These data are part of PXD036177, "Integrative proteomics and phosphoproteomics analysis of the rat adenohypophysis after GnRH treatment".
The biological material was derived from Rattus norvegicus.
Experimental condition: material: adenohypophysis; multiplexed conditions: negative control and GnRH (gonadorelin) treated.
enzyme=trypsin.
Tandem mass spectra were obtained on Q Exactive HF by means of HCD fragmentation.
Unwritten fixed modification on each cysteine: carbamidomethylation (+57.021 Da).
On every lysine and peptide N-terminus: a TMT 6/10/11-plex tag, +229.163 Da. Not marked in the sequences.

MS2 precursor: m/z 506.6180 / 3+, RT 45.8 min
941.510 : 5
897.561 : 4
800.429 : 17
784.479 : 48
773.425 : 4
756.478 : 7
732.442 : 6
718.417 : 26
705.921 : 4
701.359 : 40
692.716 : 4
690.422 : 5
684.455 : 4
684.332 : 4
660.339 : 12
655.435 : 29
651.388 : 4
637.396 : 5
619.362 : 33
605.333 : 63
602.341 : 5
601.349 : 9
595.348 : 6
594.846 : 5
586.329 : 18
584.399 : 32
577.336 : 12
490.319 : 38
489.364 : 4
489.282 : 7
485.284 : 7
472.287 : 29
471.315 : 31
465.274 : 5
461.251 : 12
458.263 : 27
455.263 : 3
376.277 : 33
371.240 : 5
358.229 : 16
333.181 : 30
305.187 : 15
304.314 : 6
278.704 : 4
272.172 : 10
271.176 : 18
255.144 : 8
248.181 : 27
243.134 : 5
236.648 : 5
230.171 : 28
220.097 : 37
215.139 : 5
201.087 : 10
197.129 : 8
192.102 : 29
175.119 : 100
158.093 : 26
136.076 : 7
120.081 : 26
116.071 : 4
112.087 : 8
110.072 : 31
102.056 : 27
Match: PMFIVN(+0.98)TNVPR
Probability correct: 0.99
Next best: none in contention
Modified residues: deamidation on N6
Calculated mass: 1516.8275 Da
Share of listed intensity explained: 39%
Bond coverage: 9 of 10
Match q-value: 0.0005
Neutral mass: 1516.832 Da
Annotated peaks:
175.119,y1
272.172,y2
371.240,y3
485.284,y4
586.329,y5
701.359,y6
800.429,y7
458.263,b2
605.333,b3
718.417,b4
158.093,y1-17
255.144,y2-17
684.332,y6-17
577.336,a3
690.422,a4
112.087,Imm-R-17
120.081,Imm-F
230.171,cleaved tag